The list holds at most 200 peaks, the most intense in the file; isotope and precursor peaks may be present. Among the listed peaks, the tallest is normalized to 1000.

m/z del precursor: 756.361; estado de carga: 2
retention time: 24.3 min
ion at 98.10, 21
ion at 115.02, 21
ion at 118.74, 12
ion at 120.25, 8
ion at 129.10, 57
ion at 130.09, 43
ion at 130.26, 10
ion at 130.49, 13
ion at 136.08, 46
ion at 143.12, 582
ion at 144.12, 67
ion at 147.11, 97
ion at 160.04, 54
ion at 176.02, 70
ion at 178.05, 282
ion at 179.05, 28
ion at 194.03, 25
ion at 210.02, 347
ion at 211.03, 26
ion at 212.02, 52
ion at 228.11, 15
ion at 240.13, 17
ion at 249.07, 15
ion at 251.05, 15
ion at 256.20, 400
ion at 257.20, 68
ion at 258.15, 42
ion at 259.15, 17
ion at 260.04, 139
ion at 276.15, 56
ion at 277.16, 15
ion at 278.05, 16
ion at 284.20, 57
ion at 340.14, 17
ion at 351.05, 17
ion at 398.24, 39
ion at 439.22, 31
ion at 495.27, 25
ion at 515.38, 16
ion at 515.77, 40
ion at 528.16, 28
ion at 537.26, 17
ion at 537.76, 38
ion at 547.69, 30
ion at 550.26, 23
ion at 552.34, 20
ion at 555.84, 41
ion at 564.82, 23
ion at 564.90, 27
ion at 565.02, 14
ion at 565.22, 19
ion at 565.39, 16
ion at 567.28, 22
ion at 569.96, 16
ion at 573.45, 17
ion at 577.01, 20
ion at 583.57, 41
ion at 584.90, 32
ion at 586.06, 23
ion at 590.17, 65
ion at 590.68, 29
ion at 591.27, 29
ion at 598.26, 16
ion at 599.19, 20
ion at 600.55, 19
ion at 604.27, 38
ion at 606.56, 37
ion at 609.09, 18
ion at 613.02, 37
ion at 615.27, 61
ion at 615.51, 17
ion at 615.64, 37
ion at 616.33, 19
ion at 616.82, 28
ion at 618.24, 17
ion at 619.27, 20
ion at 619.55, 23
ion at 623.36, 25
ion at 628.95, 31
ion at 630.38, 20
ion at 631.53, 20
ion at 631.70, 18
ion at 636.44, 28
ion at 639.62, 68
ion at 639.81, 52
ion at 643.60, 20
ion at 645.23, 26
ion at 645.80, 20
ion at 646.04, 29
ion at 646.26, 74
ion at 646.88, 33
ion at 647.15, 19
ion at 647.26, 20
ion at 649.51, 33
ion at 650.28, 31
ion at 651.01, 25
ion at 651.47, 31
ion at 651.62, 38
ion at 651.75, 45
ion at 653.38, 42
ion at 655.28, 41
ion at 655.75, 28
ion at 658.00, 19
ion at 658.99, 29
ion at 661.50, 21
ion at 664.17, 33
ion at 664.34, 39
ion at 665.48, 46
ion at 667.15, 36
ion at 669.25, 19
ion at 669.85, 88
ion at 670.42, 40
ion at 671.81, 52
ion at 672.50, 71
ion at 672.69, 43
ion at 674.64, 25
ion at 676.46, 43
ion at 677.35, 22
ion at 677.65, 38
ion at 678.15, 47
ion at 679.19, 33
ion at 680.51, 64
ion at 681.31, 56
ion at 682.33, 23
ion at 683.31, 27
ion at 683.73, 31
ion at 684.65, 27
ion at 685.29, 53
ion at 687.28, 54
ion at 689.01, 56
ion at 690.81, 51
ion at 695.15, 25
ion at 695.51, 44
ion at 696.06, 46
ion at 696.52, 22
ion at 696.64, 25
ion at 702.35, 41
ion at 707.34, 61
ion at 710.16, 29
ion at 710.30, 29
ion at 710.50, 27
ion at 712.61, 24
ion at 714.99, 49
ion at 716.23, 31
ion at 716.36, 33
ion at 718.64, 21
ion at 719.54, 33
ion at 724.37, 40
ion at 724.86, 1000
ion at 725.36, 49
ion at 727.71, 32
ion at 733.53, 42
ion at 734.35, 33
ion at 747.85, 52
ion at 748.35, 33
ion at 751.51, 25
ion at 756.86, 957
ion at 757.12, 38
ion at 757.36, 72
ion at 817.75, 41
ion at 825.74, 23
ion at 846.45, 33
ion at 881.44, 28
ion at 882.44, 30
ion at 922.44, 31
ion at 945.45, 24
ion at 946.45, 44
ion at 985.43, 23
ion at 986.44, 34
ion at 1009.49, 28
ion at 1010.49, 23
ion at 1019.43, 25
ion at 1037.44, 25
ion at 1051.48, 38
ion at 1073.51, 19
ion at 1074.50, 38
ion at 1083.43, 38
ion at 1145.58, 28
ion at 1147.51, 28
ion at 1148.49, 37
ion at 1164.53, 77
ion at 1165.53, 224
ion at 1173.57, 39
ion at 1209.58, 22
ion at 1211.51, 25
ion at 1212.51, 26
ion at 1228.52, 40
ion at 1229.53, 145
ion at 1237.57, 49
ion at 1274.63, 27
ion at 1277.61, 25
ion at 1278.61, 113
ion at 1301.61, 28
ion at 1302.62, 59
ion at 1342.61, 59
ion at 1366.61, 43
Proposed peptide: (+57.02)-ILNEM(+15.99)RDQYEK
Assignment confidence: 40%
Other contenders: another sequence or form (confidence 60%)
Fragment assignments:
129.10,y1-H2O
130.09,y1-NH3
136.08,Y immonium
143.12,a1
144.12,a1+i
147.11,y1
256.20,a2
257.20,a2+i
258.15,y2-H2O
259.15,y2-H2O+i
276.15,y2
277.16,y2+i
284.20,b2
398.24,b3
439.22,y3
537.26,b8(2+)
550.26,y4-NH3
567.28,y4
683.31,b10(2+)
747.85,p-NH3(2+)
748.35,p-NH3(2+)+i
881.44,b7-CH4SO
882.44,b7-CH4SO+i
945.45,b7
985.43,y7
1073.51,b8
1164.53,y9-CH4SO
1211.51,y9-NH3
1212.51,y9-NH3+i
1228.52,y9
1277.61,y10-CH4SO
1301.61,b10-CH4SO

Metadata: The sample derives from Mus musculus. Digestion enzyme: trypsin. Instrument: Orbitrap Eclipse (fragmentation by HCD).